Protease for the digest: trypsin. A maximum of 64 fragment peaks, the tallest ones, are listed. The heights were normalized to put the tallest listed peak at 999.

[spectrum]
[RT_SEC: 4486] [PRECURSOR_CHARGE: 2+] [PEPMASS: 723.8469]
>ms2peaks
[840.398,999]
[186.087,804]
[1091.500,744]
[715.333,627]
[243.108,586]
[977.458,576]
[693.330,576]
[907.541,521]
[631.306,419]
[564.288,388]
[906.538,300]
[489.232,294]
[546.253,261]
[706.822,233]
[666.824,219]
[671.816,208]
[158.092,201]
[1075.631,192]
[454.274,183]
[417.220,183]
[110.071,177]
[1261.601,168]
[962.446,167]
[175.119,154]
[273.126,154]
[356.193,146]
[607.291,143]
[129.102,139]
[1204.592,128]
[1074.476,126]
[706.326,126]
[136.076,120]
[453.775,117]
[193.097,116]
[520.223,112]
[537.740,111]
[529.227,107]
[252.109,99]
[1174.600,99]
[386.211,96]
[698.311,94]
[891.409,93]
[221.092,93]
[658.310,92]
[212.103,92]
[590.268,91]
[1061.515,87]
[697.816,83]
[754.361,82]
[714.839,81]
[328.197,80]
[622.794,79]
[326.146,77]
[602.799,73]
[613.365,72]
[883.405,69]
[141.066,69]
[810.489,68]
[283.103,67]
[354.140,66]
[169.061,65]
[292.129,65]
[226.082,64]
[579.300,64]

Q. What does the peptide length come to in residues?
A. 14 residues long.

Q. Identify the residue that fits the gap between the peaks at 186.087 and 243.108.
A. The difference is 57.021, which corresponds to glycine (G), residue mass 57.021.

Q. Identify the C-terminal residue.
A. Arginine, symbol R.

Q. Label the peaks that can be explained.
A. 175.119: y1; 417.220: y5; 564.288: y6; 693.330: y7; 840.398: y8; 977.458: y9; 489.232: y9^2+; 1091.500: y10; 546.253: y10^2+; 1204.592: y11; 602.799: y11^2+; 1261.601: y12; 631.306: y12^2+; 666.824: y13^2+; 186.087: b2; 243.108: b3; 356.193: b4; 607.291: b6; 754.361: b7; 883.405: b8; 1074.476: y10-NH3; 537.740: y10-NH3^2+; 622.794: y12-NH3^2+; 658.310: y13-NH3^2+; 169.061: b2-NH3; 226.082: b3-NH3; 590.268: b6-NH3; 158.092: a2; 328.197: a4; 579.300: a6; 714.839: prec-H2O^2+; 715.333: prec-NH3^2+; 252.109: int NH; 110.071: imm H

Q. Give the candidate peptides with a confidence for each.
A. NAGINHFEFGGGAR
Match confidence: 0.99
Lower-ranked matches: none found